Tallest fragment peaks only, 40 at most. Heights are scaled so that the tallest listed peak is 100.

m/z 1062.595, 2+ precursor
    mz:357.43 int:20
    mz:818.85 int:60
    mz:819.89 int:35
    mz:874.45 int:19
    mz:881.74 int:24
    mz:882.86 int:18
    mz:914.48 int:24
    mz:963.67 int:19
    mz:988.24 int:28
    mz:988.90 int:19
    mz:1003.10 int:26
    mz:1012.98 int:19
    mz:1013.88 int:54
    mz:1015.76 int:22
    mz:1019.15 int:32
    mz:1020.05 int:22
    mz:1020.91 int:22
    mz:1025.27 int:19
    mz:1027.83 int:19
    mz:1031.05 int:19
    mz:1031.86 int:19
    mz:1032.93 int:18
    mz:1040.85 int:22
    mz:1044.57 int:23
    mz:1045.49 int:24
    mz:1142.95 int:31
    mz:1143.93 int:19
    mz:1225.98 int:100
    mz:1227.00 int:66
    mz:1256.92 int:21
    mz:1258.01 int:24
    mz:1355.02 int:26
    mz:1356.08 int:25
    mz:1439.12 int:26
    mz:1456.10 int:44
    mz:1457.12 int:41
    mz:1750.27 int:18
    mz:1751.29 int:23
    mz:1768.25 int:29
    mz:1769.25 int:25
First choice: ALASVNLTEPITEDTLVPLK
Confidence: 90%
Chemical formula: C95H162N22O32
Share of listed intensity explained: 45%
Backbone bonds with an ion: 6 of 19
Measured neutral mass: 2123.175 Da
Residues the ladder does not order: A1-L7, P10-I11, E13-V17, P18-K20
Peaks accounted for:
    mz:357.43 int:20 y3
    mz:818.85 int:60 ?
    mz:819.89 int:35 ?
    mz:874.45 int:19 ?
    mz:881.74 int:24 b9-H2O
    mz:882.86 int:18 ?
    mz:914.48 int:24 y8
    mz:963.67 int:19 ?
    mz:988.24 int:28 ?
    mz:988.90 int:19 ?
    mz:1003.10 int:26 ?
    mz:1012.98 int:19 ?
    mz:1013.88 int:54 ?
    mz:1015.76 int:22 y9
    mz:1019.15 int:32 ?
    mz:1020.05 int:22 ?
    mz:1020.91 int:22 ?
    mz:1025.27 int:19 ?
    mz:1027.83 int:19 ?
    mz:1031.05 int:19 ?
    mz:1031.86 int:19 ?
    mz:1032.93 int:18 ?
    mz:1040.85 int:22 ?
    mz:1044.57 int:23 ?
    mz:1045.49 int:24 ?
    mz:1142.95 int:31 ?
    mz:1143.93 int:19 ?
    mz:1225.98 int:100 y11
    mz:1227.00 int:66 y11 M+1
    mz:1256.92 int:21 ?
    mz:1258.01 int:24 ?
    mz:1355.02 int:26 y12
    mz:1356.08 int:25 y12 M+1
    mz:1439.12 int:26 y13-NH3
    mz:1456.10 int:44 y13
    mz:1457.12 int:41 y13 M+1
    mz:1750.27 int:18 b17-H2O
    mz:1751.29 int:23 b17-NH3
    mz:1768.25 int:29 b17
    mz:1769.25 int:25 b17 M+1

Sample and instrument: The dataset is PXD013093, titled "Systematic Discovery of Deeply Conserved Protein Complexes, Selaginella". The sample was obtained from Selaginella moellendorffii. Sample conditions: run type: fraction series; material: green tissue; extract: native protein extract, size exclusion chromatography; fraction: SEC fraction 26. The digestion used trypsin. Data were collected on Orbitrap Fusion Lumos. Low-resolution MS/MS; allow 0.5 m/z on fragment masses.